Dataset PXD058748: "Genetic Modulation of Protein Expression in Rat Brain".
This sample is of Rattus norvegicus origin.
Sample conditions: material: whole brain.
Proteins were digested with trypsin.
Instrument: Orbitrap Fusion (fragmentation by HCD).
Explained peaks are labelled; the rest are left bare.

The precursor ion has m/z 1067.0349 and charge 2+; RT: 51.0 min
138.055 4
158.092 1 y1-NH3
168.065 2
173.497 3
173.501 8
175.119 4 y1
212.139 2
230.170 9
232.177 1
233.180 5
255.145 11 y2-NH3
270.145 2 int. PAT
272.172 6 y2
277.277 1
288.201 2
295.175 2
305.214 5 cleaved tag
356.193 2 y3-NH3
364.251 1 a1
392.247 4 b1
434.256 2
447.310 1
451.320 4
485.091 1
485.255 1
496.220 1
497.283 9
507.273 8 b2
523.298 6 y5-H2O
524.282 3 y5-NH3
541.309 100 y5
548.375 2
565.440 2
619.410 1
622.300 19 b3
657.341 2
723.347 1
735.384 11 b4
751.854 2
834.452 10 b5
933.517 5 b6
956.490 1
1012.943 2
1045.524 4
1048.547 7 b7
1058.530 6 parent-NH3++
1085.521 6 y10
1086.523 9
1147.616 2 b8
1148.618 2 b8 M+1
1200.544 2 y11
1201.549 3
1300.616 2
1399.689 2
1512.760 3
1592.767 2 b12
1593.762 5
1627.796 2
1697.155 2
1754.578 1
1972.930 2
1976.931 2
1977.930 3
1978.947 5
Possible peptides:
1. [+304.2071]-SDDLVVDVSNEDPATPR | 0.99
Chemical formula: C83[13C]7H146N22[15N]2O35; Backbone bonds with an ion: 11 of 16; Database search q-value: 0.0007; Protein match: Transducin-like enhancer protein 3 (Tle3, Q9JIT3); Location: 245-261; Taxon: Rattus norvegicus; Residues the ladder does not order: S9-D12, P13-T15